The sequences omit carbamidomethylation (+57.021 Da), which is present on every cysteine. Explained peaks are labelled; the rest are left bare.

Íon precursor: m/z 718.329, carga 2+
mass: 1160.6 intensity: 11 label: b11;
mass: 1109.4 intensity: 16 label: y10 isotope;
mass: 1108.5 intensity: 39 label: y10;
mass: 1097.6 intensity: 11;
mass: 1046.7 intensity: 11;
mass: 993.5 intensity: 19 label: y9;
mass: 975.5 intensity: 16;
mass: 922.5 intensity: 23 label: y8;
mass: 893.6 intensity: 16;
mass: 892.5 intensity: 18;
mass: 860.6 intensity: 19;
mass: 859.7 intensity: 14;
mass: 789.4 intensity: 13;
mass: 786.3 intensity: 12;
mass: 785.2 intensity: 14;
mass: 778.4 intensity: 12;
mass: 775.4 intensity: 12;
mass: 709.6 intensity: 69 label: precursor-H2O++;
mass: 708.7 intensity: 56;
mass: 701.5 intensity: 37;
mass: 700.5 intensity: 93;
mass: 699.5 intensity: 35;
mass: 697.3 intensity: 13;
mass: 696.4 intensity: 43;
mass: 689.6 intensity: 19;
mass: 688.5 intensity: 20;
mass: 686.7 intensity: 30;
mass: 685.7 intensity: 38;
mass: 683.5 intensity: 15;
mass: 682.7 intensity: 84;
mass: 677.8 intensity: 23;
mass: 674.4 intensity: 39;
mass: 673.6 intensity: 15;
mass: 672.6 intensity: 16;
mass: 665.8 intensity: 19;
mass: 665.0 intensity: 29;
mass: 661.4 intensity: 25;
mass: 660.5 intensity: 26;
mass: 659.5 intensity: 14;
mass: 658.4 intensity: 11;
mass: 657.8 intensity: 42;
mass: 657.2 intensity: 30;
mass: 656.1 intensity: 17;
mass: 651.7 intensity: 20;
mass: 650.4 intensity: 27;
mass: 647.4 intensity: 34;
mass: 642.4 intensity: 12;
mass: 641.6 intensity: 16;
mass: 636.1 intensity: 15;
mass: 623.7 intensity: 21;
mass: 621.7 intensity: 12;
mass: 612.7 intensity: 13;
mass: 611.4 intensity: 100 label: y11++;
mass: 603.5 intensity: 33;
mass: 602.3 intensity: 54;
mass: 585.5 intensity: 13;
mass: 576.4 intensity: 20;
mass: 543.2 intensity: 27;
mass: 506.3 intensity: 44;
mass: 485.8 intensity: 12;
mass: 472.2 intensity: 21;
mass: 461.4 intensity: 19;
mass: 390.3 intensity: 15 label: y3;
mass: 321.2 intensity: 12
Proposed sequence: DVLDAMQADSNTR (confidence 98%)
Chemical formula: C56H94N18O24S
Monoisotopic mass: 1434.6409 Da
Bonds covered: 6 of 12
Neutral mass: 1434.643 Da
Residues the ladder does not order: D1-V2, M6-S10, T12-R13

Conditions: The protein sample was treated with trypsin for digestion. Peptides were fragmented with CID and the spectra were recorded on LTQ Orbitrap Elite. MS2 resolution: low (0.5 m/z tolerance).